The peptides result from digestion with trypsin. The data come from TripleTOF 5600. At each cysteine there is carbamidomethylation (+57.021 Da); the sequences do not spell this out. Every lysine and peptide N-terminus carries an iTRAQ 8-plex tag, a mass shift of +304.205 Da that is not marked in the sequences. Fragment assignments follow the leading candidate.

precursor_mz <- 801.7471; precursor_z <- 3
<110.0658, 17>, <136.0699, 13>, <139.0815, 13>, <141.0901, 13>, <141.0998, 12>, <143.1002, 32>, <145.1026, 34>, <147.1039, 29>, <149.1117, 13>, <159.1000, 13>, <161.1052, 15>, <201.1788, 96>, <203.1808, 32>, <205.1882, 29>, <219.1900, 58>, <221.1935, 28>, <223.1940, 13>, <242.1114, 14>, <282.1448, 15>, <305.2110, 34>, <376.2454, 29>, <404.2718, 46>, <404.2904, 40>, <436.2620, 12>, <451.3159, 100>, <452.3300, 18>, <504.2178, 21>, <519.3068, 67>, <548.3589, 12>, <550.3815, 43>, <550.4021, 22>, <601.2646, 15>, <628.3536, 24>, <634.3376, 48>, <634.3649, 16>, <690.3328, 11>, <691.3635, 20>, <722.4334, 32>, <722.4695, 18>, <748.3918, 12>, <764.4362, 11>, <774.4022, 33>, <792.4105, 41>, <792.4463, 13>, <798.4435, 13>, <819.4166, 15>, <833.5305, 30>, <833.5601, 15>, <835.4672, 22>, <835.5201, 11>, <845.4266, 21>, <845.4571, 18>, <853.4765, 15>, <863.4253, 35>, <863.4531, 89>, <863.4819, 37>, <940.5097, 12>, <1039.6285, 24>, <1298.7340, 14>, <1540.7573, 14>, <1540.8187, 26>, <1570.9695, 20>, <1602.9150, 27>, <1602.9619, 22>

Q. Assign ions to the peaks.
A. 451.3159 = y(1), 550.3815 = y(2), 722.4334 = y(4), 853.4765 = y(5), 940.5097 = y(6), 1540.7573 = y(12), 519.3068 = b(2), 634.3376 = b(3), 691.3635 = b(4), 792.4105 = b(5), 863.4531 = b(6), 835.4672 = y(5)-H2O, 774.4022 = b(5)-H2O, 845.4266 = b(6)-H2O, 242.1114 = int PSG, 282.1448 = int PPS, 601.2646 = int PPSGFD, 305.2110 = intact tag

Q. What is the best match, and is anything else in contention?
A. VDN(deam)GTAPPSGFDSMGDVK (0.99)

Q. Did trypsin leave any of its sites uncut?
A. No, none.

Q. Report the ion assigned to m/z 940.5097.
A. It is y(6) at m/z 940.5097: the last 6 residues (SMGDVK), charge 1+.